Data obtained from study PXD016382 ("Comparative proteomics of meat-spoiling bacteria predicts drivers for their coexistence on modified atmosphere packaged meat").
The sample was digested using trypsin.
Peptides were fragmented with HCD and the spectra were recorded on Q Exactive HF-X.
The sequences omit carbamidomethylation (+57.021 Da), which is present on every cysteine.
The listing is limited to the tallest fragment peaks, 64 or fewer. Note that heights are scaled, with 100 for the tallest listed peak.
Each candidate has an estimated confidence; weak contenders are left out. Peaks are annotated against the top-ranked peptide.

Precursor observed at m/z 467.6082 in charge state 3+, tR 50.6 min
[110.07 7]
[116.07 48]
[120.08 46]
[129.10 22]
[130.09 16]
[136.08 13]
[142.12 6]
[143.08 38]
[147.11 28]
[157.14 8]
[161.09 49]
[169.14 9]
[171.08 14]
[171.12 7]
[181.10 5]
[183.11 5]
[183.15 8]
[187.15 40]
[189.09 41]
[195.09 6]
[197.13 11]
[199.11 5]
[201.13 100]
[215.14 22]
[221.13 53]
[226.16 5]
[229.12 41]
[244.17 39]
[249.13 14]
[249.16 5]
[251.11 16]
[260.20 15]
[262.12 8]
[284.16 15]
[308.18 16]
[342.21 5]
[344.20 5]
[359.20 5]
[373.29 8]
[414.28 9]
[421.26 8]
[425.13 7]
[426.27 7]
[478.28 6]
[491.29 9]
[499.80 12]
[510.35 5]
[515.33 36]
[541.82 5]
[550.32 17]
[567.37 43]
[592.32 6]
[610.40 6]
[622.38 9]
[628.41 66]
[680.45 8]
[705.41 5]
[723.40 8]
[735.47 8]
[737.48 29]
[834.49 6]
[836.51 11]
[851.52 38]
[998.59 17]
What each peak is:
147.11  y1
260.20  y2
373.29  y3
187.15  y3++
510.35  y4
567.37  y5
680.45  y6
737.48  y7
851.52  y8
426.27  y8++
998.59  y9
499.80  y9++
550.32  y10++
189.09  b2
129.10  y1-H2O
130.09  y1-NH3
834.49  y8-NH3
491.29  y9-NH3++
171.08  b2-H2O
284.16  b3-H2O
161.09  a2
308.18  int. IGH
421.26  int. IGHI
110.07  immonium H
120.08  immonium F
Interpretation: STLTFNGIGHIIK - 0.99
Mods: none
Precursor mass error: +14.6 ppm
Bonds covered: 11 of 12
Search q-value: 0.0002